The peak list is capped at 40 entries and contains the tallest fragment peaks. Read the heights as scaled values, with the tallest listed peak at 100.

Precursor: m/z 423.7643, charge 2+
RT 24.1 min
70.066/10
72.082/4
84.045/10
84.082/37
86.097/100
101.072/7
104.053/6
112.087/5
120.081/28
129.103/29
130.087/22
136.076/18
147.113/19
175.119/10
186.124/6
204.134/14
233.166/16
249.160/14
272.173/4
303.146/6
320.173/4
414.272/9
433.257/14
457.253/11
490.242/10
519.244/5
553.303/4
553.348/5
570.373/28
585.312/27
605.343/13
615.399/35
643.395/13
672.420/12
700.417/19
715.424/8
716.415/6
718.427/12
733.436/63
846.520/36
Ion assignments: 147.11 y1 | 204.13 y2 | 414.27 y4 | 570.37 y5 | 733.44 y6 | 433.26 b3 | 643.40 b5 | 700.42 b6 | 129.10 y1-18 | 130.09 y1-17 | 186.12 y2-18 | 553.35 y5-17 | 716.42 y6-17 | 249.16 a2 | 615.40 a5 | 672.42 a6 | 846.52 parent | 320.17 int. YR | 70.07 immonium P | 84.08 immonium K-17 | 86.10 immonium L/I | 112.09 immonium R-17 | 136.08 immonium Y
Top hit: LYRPLGK
Probability correct: 99%
Mods: none | Calculated mass: 845.5123 Da

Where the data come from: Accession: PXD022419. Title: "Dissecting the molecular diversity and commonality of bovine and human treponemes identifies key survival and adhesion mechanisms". The peptides come from proteins digested with trypsin. Note that the instrument was Q Exactive.